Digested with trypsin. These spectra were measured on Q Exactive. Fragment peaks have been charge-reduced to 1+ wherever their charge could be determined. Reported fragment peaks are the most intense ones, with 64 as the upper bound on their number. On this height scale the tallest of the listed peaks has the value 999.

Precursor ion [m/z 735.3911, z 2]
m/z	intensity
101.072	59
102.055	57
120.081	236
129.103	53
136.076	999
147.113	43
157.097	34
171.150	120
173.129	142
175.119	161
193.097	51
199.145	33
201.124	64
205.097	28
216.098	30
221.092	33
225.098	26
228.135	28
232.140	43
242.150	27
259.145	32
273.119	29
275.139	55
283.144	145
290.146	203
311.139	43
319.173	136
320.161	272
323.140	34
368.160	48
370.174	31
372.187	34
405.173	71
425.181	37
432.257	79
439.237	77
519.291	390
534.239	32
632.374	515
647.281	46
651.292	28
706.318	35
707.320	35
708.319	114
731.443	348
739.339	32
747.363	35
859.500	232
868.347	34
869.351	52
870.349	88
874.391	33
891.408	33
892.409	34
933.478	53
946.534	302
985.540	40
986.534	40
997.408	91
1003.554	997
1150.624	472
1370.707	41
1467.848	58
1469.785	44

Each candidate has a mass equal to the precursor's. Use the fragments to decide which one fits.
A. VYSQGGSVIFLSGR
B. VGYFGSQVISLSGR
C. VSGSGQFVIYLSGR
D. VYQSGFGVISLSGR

The answer is B.

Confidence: firm, 99%
Explained peaks:
- 101.072: Imm-Q
- 120.081: Imm-F
- 129.103: a2
- 136.076: Imm-Y
- 157.097: b2
- 173.129: internal-IS-CO
- 175.119: y1
- 193.097: internal-GY-CO
- 201.124: internal-IS
- 205.097: internal-FG
- 216.098: internal-SQ
- 221.092: internal-GY
- 228.135: internal-QV
- 232.140: y2
- 273.119: internal-GSQ
- 283.144: internal-YF-CO
- 311.139: internal-YF
- 319.173: y3
- 320.161: b3
- 368.160: internal-GYF
- 372.187: internal-GSQV
- 425.181: internal-GYFG
- 432.257: y4
- 519.291: y5
- 632.374: y6
- 731.443: y7
- 739.339: b7
- 859.500: y8
- 933.478: b9-H2O
- 946.534: y9
- 985.540: y10-H2O
- 986.534: y10-NH3
- 1003.554: y10
- 1150.624: y11
- 1370.707: y13
- 1469.785: prec